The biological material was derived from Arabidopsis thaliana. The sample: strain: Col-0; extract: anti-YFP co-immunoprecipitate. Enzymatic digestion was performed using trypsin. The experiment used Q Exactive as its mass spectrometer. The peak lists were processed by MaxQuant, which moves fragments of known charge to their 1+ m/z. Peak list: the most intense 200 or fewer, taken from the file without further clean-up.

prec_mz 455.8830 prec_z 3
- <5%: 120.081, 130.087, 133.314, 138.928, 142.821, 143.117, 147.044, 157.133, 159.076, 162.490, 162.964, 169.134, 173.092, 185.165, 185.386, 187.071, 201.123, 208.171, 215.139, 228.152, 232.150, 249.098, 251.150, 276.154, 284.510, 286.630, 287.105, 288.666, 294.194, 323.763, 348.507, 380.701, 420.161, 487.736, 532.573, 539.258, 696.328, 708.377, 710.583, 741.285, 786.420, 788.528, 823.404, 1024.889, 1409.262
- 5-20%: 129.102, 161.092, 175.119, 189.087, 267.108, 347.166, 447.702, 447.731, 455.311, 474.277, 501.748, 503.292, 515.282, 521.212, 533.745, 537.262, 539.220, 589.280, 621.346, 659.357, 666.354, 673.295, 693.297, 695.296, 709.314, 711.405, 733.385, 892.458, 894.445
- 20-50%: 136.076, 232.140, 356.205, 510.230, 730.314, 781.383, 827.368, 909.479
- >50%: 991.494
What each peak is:
y1	175.119
y4	474.277
y5	621.346
y6	708.377
y7	823.404
y8	894.445
y9	991.494
y11^2+	589.280
b2	189.087
y9-NH3^2+	487.736
a2	161.092
imm. F	120.081
Best candidate: TSGEPADSFGNKR [99%]
Mods: none
Theoretical neutral mass: 1364.6321 Da
Matched intensity: 22%
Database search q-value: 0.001